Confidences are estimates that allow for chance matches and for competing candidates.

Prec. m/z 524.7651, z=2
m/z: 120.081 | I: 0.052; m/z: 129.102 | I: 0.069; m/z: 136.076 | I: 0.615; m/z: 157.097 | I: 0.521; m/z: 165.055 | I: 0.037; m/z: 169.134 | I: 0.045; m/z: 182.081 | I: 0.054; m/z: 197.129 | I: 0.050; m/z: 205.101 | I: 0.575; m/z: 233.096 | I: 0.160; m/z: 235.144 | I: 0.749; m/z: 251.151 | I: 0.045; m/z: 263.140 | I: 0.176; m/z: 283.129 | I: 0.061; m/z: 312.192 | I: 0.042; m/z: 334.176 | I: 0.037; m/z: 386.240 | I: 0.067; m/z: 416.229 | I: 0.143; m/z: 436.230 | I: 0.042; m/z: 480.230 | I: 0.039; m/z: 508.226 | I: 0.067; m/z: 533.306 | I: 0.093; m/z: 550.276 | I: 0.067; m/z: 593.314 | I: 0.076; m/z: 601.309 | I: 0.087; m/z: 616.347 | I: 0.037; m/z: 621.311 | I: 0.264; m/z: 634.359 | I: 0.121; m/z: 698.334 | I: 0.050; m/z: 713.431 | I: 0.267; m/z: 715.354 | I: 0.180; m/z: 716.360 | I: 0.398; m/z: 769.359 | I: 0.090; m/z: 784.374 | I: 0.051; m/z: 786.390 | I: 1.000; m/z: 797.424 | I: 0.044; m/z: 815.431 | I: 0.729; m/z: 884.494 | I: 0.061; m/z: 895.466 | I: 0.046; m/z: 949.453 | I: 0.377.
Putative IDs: {"VYANGQHLF": "secure"}
Modifications: none
Molecular formula: C49H69N13O13
Calculated mass: 1047.5138 Da
Share of listed intensity explained: 47%
Cleavages seen: 5 of 8
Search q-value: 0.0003
Taxon: Homo sapiens
Precursor neutral mass: 1047.516 Da
Residues whose order the peaks leave open: G5-Q6, H7-F9
Peak annotations: {"416.229": "y3 +HLF", "601.309": "y5 +GQ", "715.354": "y6 +N", "786.390": "y7 +A", "949.453": "y8 +Y", "263.140": "b2 +VY", "334.176": "b3 +A", "769.359": "y7-NH3", "235.144": "a2", "251.151": "internal HL", "436.230": "internal GQHL", "120.081": "imm F", "136.076": "imm Y"}

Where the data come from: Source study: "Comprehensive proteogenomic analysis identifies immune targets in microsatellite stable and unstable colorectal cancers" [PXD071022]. In terms of species, the sample is from Homo sapiens. Recorded for this sample: material: primary tumor tissue (colon); clinical group: mucinous adenocarcinoma; extract: HLA class I peptides (W6/32 immunoprecipitation). No digest: the peptides were measured without adding a protease. Data were collected on Orbitrap Ascend.